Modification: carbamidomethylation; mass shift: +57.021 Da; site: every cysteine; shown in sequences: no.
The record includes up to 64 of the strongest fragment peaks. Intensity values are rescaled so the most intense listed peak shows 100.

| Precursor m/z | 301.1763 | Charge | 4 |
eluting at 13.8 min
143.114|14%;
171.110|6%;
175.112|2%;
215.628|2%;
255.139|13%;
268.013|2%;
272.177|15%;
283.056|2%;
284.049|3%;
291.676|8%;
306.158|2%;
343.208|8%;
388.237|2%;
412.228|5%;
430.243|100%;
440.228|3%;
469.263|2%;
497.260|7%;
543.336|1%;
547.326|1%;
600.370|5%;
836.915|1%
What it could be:
1) TLLSKRCAPR - 90%
Theoretical neutral mass: 1200.6761 Da; Error: -0.0 ppm; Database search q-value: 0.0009; Residues the ladder does not order: T1-K5, R6-C7
Assigned peaks: 430.243 [b7++] | 272.177 [y2] | 255.139 [y2-NH3] | 343.208 [y3] | 175.112 [y1] | 543.336 [b5]

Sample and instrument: Peptides were generated by digestion with trypsin.